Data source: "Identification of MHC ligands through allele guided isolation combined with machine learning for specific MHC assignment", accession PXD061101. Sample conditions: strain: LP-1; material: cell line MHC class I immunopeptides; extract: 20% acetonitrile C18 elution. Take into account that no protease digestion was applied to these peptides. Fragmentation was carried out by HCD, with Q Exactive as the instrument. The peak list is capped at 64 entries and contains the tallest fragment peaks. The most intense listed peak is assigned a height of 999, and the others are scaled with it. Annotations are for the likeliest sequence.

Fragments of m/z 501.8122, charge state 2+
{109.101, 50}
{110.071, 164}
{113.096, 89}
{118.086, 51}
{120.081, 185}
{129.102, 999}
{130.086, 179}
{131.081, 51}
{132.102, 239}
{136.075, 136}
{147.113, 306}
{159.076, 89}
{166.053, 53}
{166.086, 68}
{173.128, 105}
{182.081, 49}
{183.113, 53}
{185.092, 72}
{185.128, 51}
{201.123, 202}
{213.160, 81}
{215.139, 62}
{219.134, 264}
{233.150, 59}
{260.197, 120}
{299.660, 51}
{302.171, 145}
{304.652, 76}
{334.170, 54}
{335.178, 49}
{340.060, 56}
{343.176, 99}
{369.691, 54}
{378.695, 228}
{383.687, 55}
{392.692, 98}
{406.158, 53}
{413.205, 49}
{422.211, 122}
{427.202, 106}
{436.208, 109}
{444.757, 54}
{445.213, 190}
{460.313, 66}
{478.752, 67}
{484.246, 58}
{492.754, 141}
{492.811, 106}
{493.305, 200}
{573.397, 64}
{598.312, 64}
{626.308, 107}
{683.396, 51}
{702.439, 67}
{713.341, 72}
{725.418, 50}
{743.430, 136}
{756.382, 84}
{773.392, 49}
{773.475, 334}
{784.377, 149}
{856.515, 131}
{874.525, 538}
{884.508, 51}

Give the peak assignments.
147.113 (y1) | 260.197 (y2) | 460.313 (y4) | 573.397 (y5) | 702.439 (y6) | 773.475 (y7) | 874.525 (y8) | 743.430 (b7) | 856.515 (b8) | 129.102 (y1-H2O) | 130.086 (y1-NH3) | 413.205 (b4-NH3) | 725.418 (b7-H2O) | 492.811 (precursor-H2O 2+)

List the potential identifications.
1) KTAEISLLK	99%

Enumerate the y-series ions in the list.
y1, y2, y4, y5, y6, y7 and y8.

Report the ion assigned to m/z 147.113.
The peak at m/z 147.113 comes from y1, that is, the last residue (K), charge 1+.

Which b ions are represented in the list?
b7 and b8.